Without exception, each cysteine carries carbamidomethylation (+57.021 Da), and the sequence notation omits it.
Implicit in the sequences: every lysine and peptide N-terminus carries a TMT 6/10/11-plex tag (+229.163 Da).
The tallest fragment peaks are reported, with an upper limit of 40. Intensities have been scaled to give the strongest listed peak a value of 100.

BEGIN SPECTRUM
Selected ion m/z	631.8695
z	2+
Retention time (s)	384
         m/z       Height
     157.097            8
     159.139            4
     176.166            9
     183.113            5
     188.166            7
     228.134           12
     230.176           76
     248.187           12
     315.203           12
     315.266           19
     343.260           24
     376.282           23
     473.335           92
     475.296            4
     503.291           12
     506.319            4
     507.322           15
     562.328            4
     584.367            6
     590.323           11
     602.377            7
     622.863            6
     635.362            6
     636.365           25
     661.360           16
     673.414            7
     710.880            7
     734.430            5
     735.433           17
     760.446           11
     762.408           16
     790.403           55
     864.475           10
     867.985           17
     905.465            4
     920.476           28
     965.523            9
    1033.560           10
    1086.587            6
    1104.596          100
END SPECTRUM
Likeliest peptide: ICSAEPK
Chance of being right: 99%
Modified residues: only the fixed ones
Intensity explained: 47%
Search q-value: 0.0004
Protein: Large ribosomal subunit protein bL36 (rpmJ, P0A7Q7)
Residues: 26-32
Protein's organism: Escherichia coli
Marked peaks: 315.266 a1 | 343.260 b1 | 376.282 y1 | 473.335 y2 | 475.296 a2 | 503.291 b2 | 562.328 a3 | 584.367 y3-H2O | 590.323 b3 | 602.377 y3 | 622.863 prec-H2O++ | 661.360 b4 | 673.414 y4 | 760.446 y5 | 762.408 a5 | 790.403 b5 | 920.476 y6

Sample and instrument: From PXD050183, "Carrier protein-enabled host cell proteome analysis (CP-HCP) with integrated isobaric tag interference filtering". Taxon: Escherichia coli. Conditions of this sample: strain: DH5-alpha; material: cell lysate digest; medium: LB broth. The proteins underwent trypsin digestion. Spectra were acquired by HCD fragmentation; the instrument was Orbitrap Fusion.